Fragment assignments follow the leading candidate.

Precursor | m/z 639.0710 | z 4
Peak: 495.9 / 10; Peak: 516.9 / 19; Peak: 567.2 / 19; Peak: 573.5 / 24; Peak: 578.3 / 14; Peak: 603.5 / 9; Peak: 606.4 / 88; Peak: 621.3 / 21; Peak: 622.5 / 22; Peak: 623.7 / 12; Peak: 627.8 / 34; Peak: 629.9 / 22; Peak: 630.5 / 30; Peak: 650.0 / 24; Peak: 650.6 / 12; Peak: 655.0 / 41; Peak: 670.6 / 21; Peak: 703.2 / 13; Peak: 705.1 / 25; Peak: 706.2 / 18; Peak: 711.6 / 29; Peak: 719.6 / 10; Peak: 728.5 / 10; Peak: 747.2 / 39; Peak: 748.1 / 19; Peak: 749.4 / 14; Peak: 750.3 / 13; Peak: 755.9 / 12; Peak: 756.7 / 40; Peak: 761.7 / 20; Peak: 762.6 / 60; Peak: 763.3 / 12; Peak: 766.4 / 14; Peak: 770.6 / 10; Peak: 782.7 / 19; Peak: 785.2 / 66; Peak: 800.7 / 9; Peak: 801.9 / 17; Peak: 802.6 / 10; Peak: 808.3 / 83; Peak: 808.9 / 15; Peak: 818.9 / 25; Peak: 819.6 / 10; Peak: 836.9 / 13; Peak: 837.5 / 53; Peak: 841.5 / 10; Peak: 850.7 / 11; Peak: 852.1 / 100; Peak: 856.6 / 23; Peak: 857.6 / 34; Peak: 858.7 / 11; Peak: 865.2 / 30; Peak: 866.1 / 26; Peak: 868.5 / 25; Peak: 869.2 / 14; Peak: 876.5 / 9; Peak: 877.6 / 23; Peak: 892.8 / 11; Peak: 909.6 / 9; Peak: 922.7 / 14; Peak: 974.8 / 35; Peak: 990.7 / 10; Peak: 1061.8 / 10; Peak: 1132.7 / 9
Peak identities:
ion	m/z
y6+	762.6
y7+ +D	877.6
y8+ +L	990.7
y9+ +A	1061.8
y10+ +A	1132.7
y12++ +YI	705.1
y13++ +I	761.7
y17++	974.8
y21+++	808.3
b5+	606.4
b9++	516.9
b11++ +IY	655.0
b12++ +I	711.6
b13++ +A	747.2
b14++ +A	782.7
Likeliest peptide: MHEAHPDVDIYIAALDEK[Label:13C(6)15N(2)]LNDK[Label:13C(6)15N(2)]
Estimated probability: 99%
Precursor error: -0.1 ppm
Matched intensity: 34%
Protein: Uracil phosphoribosyltransferase (upp, A6QIV6)
Species: Staphylococcus aureus
Measured neutral mass: 2552.255 Da

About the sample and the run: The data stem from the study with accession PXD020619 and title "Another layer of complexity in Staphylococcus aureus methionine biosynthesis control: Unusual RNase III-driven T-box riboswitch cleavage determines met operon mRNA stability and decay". The material is from Staphylococcus aureus subsp. aureus str. Newman. Peptides were produced with trypsin as the protease. The spectra were recorded with CID fragmentation. MS2 resolution: low (0.5 m/z tolerance).